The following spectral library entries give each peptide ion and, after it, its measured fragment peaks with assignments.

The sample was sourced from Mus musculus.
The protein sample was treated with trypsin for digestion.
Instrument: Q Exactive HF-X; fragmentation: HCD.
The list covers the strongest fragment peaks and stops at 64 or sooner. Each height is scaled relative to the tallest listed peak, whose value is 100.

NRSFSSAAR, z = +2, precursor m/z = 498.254
[70.07,14]
[74.06,2]
[84.08,8]
[86.10,5]
[87.06,4] (a1+)
[88.04,8]
[110.07,13]
[112.09,14] (imm(R-NH3))
[129.10,18]
[156.08,6]
[158.09,9] (y1-NH3+)
[175.12,37] (y1+)
[214.71,9]
[229.13,5] (y2-NH3+)
[237.10,4]
[254.12,8] (b2-NH3+)
[271.15,4] (b2+)
[275.12,5]
[375.55,6]
[383.88,5]
[389.56,16]
[389.89,10]
[395.56,8]
[398.89,8]
[422.22,56]
[460.57,89]
[466.24,100]
[466.58,46]
[535.30,6]
[549.25,2]
[550.22,2]
[553.31,4]
[603.80,3]
[621.32,4]
[638.33,6] (y6+)
[646.84,3]
[666.33,3]
[679.31,3] (b6+)
[722.35,3]
[725.36,12] (y7+)
[750.35,6] (b7+)
[793.40,4] (a8+)
[821.39,7] (b8+)
[839.40,3]
[874.42,2]
ID confidence: 99%

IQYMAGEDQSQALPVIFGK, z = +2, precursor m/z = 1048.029
[147.11,6] (y1+)
[159.09,4]
[169.13,5] (internal PV-CO)
[175.12,7]
[186.12,5] (y2-H2O+)
[197.13,11] (internal PV)
[204.13,21] (y2+)
[225.12,10] (b2-NH3+)
[228.13,6]
[242.15,60] (b2+)
[267.12,7]
[310.21,9] (internal LPV)
[331.14,19]
[341.22,5]
[351.20,46] (y3+)
[366.15,6] (internal YMA)
[405.21,40] (b3+)
[423.17,7] (internal QYM)
[430.21,8]
[464.29,23] (y4+)
[494.20,6] (internal QYMA)
[501.20,3]
[534.20,3]
[536.26,4] (b4+)
[558.27,6]
[586.33,43]
[648.30,5]
[648.42,7]
[660.41,100] (y6+)
[671.36,11]
[697.37,5]
[714.39,20]
[770.43,7]
[773.49,15] (y7+)
[793.35,4] (b7+)
[813.46,9]
[829.37,5]
[844.53,10] (y8+)
[900.40,5]
[926.55,8]
[955.54,3]
[961.50,4]
[972.60,4]
[997.59,4]
[1054.61,10]
[1059.62,12] (y10+)
[1111.62,18]
[1171.60,5]
[1187.67,6] (y11+)
[1198.65,22]
[1302.70,10] (y12+)
[1309.69,4]
[1322.58,5] (b12+)
[1327.70,36]
[1426.76,26]
[1431.74,4] (y13+)
[1488.77,19] (y14+)
[1539.85,14]
[1559.80,15] (y15+)
[1650.85,3]
[1667.91,10]
[1690.84,6] (y16+)
[1766.95,4]
[1853.92,6] (y17+)
ID confidence: 99%

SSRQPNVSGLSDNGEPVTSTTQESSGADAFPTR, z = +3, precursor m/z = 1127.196
[258.11,2] (internal QE)
[272.12,2]
[276.17,2] (y2+)
[280.16,6] (internal PVT-H2O)
[298.18,15] (internal PVT)
[301.11,3] (internal NGE)
[331.17,7] (b3+)
[367.20,4]
[373.22,65] (y3+)
[385.21,3] (internal PVTS)
[450.23,3]
[459.23,15] (b4+)
[468.24,4]
[486.15,3]
[486.26,2] (internal PVTST)
[503.17,4]
[520.29,19] (y4+)
[569.30,3]
[591.32,27] (y5+)
[648.29,2]
[670.33,7] (b6+)
[673.29,2]
[697.35,2]
[699.30,2]
[706.35,13] (y6+)
[741.40,7] (a7+)
[764.85,8] (b15++)
[769.39,30] (b7+)
[777.39,7] (y7+)
[834.41,24] (y8+)
[844.41,5]
[856.43,15] (b8+)
[862.91,5] (b17++)
[913.44,11] (b9+)
[921.44,23] (y9+)
[926.44,25] (y18++)
[1008.47,49] (y10+)
[1026.53,28] (b10+)
[1100.52,14]
[1137.52,35] (y11+)
[1228.59,16] (b12+)
[1248.55,9] (y12-NH3+)
[1265.57,26] (y12+)
[1342.63,11] (b13+)
[1366.62,34] (y13+)
[1399.65,7] (b14+)
[1461.69,3]
[1467.67,22] (y14+)
[1479.66,3]
[1528.70,100] (b15+)
[1554.70,35] (y15+)
[1638.75,3]
[1655.75,34] (y16+)
[1696.83,3] (a17+)
[1724.82,18] (b17+)
[1754.83,4] (y17+)
[1755.80,3]
[1825.88,6]
[1826.86,5]
[1851.88,41] (y18+)
[1912.92,3]
[1913.89,3]
[2013.96,3] (b20+)
[2114.99,2] (b21+)
ID confidence: 99%